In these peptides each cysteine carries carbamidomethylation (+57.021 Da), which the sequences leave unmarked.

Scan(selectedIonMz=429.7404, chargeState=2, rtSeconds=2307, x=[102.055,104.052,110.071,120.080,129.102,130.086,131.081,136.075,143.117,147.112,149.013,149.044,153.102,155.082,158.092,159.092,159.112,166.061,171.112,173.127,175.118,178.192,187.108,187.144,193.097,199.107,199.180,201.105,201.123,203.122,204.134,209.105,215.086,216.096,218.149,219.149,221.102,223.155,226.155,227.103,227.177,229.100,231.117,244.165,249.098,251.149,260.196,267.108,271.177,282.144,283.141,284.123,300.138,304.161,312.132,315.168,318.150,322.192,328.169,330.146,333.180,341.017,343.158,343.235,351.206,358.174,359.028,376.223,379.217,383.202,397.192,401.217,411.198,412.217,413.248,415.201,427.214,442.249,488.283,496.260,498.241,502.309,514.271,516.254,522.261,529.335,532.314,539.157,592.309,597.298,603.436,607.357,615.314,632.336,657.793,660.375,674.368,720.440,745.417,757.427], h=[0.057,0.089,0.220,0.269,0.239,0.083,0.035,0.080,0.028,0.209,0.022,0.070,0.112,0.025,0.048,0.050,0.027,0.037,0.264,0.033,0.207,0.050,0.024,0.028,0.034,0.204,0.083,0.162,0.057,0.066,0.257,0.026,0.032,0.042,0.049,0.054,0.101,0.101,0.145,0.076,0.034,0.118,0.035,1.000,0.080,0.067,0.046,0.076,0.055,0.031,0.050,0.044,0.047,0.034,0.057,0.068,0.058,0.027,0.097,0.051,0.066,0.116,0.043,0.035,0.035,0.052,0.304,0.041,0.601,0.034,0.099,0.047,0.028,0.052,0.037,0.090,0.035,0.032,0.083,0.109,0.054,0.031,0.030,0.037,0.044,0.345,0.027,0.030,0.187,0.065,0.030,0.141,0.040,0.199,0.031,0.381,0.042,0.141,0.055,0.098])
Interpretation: TPMVSVPK (99%)
Modified residues: none
Share of listed intensity explained: 44%
Bonds covered: 6 of 7
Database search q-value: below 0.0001
Species: Homo sapiens
Precursor neutral mass: 857.466 Da
Order not fixed by the main ion series: V4-S5
Peak identities:
- y1+ +K, 147.11
- y2+ +P, 244.17
- y3+ +V, 343.24
- y5+ +VS, 529.34
- y6+ +M, 660.38
- y7+ +P, 757.43
- y7++, 379.22
- b2+ +TP, 199.11
- b3+ +M, 330.15
- b5+ +VS, 516.25
- b6+ +V, 615.31
- y1-H2O+, 129.10
- y1-NH3+, 130.09
- y2-H2O+, 226.16
- b3-H2O+, 312.13
- b4-H2O+, 411.20
- b5-H2O+, 498.24
- b6-H2O+, 597.30
- a2+, 171.11
- internal-MVS-H2O, 300.14
- internal-MVS, 318.15
- internal-PMV, 328.17
- internal-PMVS, 415.20
- internal-PMVSV, 514.27
- Imm-M, 104.05

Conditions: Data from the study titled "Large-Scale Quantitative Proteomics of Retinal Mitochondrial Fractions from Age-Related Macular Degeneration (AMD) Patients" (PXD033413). Species of origin: Homo sapiens. The protease used was trypsin. MS instrument: Orbitrap Fusion Lumos.